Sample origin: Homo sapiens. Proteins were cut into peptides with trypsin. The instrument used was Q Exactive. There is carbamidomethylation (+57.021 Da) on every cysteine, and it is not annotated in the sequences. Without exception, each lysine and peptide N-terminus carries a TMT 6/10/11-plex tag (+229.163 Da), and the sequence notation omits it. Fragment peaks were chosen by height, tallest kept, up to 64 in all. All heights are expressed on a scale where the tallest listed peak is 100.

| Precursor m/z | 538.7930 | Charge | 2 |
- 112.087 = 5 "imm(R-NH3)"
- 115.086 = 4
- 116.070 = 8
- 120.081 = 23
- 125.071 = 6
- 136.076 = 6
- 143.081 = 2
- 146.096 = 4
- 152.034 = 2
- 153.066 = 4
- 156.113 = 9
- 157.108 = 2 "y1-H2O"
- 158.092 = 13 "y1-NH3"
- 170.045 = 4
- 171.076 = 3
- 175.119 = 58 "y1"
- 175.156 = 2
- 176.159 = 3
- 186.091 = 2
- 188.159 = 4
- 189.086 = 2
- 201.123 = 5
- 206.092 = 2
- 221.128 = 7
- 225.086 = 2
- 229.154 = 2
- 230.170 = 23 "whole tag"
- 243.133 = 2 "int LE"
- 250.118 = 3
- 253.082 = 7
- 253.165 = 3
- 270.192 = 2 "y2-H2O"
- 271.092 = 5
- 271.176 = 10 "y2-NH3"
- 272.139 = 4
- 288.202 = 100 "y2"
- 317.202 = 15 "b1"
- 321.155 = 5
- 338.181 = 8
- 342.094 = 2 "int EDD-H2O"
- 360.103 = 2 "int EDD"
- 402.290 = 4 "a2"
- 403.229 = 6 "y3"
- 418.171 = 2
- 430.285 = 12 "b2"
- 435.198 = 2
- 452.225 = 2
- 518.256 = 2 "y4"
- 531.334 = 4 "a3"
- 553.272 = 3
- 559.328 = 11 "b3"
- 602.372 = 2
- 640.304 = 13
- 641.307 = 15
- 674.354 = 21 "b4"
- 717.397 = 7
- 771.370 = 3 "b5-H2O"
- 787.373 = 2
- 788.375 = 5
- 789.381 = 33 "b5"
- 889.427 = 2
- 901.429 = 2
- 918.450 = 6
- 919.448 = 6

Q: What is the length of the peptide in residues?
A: 7 residues long.

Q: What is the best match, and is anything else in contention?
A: SLEDDIR
ID confidence: 99%

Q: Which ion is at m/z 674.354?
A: That peak, m/z 674.354, is b4: the first 4 residues (SLED), charge 1+.